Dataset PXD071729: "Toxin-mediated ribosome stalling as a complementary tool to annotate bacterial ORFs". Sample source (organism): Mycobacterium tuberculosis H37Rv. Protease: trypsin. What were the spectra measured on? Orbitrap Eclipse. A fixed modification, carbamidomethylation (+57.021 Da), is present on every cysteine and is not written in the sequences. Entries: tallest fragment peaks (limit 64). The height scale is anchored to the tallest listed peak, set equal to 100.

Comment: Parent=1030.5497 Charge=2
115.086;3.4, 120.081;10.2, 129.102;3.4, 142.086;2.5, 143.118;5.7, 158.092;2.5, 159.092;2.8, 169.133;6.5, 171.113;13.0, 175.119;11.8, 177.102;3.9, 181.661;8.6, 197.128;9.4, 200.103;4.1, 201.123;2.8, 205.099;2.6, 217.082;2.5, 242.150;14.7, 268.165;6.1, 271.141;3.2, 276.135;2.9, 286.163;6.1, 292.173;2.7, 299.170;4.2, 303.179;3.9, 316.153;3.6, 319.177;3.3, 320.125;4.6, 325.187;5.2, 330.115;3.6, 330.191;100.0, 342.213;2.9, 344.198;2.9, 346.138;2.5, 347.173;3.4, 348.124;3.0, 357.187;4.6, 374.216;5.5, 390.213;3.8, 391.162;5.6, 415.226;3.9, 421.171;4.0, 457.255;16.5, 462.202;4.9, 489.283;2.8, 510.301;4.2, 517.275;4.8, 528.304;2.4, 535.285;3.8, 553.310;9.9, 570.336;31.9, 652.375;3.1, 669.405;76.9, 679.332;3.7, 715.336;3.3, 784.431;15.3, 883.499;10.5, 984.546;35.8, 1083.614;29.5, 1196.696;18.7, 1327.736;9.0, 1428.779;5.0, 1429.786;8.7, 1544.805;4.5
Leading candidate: VAAAGFDTMLVTVDVPVAGAR (secure, 99%)
Modified residues: none
Chemical formula: C91H150N24O28S
Theoretical neutral mass: 2059.0772 Da
Precursor error: +3.7 ppm
Intensity explained: 68%
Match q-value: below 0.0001
Source protein: Putative L-lactate dehydrogenase (lldD, P9WND5)
Order taken from the database: V1-A2, A4-F6, P16-V17, G19-A20
Annotation: y1 175.119; y3 303.179; y4 374.216; y6 570.336; y7 669.405; y8 784.431; y9 883.499; y10 984.546; y11 1083.614; y12 1196.696; y13 1327.736; y14 1428.779; b2 171.113; b3 242.150; b6 517.275; y1-NH3 158.092; y4-NH3 357.187; y6-NH3 553.310; y7-NH3 652.375; b8-H2O 715.336; a2 143.118; a6 489.283; internal-VP-CO 169.133; internal-GF-CO 177.102; internal-VP 197.128; internal-AAG 200.103; internal-VT 201.123; internal-GF 205.099; internal-DT 217.082; internal-PVA 268.165; internal-AAAG 271.141; internal-AGF 276.135; internal-VAGA 299.170; internal-GFD 320.125; internal-PVAG 325.187; internal-MLV 344.198; internal-AAGF 347.173; internal-DTM 348.124; internal-AGFD 391.162; internal-GFDT 421.171; imm F 120.081; y14 iso1 1429.786